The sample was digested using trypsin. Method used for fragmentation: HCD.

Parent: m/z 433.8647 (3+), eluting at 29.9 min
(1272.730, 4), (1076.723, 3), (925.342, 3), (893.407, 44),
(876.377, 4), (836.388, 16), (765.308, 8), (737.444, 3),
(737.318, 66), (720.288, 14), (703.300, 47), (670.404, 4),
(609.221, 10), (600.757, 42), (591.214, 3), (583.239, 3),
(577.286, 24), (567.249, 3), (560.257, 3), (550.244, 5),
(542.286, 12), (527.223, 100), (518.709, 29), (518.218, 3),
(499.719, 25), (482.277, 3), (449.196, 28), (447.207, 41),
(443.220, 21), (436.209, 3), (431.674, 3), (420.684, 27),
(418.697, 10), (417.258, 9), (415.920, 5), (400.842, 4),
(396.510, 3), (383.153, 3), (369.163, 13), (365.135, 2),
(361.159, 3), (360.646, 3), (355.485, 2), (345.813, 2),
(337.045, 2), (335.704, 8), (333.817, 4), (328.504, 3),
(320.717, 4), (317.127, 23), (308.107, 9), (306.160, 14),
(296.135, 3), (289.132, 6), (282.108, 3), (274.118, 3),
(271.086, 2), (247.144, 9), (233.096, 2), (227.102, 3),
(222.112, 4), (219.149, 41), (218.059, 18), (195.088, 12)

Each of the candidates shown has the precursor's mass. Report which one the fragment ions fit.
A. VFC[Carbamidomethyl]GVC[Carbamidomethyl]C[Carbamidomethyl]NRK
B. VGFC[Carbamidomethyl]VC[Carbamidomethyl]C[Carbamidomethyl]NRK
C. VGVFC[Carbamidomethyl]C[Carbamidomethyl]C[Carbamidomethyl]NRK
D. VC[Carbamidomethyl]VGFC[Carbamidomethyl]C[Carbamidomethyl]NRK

Choice A, VFC[Carbamidomethyl]GVC[Carbamidomethyl]C[Carbamidomethyl]NRK. b and y ions with a match: 11 for A, 7 for B, 5 for C and 5 for D.

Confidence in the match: secure
Assigned peaks: 218.059 = int(C[Carbamidomethyl]G); 219.149 = a2; 247.144 = b2; 308.107 = int(FC[Carbamidomethyl]); 317.127 = int(C[Carbamidomethyl]GV); 360.646 = y5-NH3++; 369.163 = y5++; 400.842 = y9+++; 417.258 = y3; 418.697 = y6++; 447.207 = y7++; 518.709 = y8-NH3++; 527.223 = y8++; 560.257 = y4-NH3; 577.286 = y4; 591.214 = int(C[Carbamidomethyl]C[Carbamidomethyl]NR); 600.757 = y9++; 720.288 = y5-NH3; 737.318 = y5; 836.388 = y6; 876.377 = y7-NH3; 893.407 = y7